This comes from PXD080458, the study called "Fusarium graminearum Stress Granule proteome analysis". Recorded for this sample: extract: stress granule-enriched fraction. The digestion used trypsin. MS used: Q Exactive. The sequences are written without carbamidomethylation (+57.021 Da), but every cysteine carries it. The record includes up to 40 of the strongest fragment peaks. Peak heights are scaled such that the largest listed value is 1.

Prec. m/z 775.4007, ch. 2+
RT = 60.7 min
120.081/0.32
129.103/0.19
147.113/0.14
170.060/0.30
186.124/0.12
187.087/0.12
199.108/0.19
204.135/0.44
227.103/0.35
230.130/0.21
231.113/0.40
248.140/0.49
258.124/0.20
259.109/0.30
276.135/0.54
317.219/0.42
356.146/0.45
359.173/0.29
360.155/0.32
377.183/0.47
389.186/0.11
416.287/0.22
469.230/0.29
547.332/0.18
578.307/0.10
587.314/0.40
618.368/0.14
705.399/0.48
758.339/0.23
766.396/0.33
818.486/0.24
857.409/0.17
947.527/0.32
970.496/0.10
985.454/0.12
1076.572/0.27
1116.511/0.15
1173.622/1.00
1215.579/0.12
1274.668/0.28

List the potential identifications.
QFTPEEISAMVLGK 0.99

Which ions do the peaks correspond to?
147.113 is y1, 204.135 is y2, 317.219 is y3, 416.287 is y4, 547.332 is y5, 618.368 is y6, 705.399 is y7, 818.486 is y8, 947.527 is y9, 1076.572 is y10, 1173.622 is y11, 587.314 is y11++, 1274.668 is y12, 276.135 is b2, 377.183 is b3, 129.103 is y1-H2O, 186.124 is y2-H2O, 578.307 is y11-H2O++, 258.124 is b2-H2O, 259.109 is b2-NH3, 359.173 is b3-H2O, 360.155 is b3-NH3, 1116.511 is b10-H2O, 1215.579 is b11-H2O, 248.140 is a2, 766.396 is prec-H2O++, 199.108 is internal TP, 227.103 is internal PE, 356.146 is internal PEE, 389.186 is internal SAMV, 469.230 is internal PEEI, 120.081 is immonium F

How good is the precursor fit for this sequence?
Error in ppm: +0.7 (calculated m/z 775.4002).

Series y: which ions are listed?
y1, y2, y3, y4, y5, y6, y7, y8, y9, y10, y11 and y12.

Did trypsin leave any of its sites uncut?
None present.

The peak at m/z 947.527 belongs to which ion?
Identity of m/z 947.527: y9 - the last 9 residues (EISAMVLGK), charge 1+.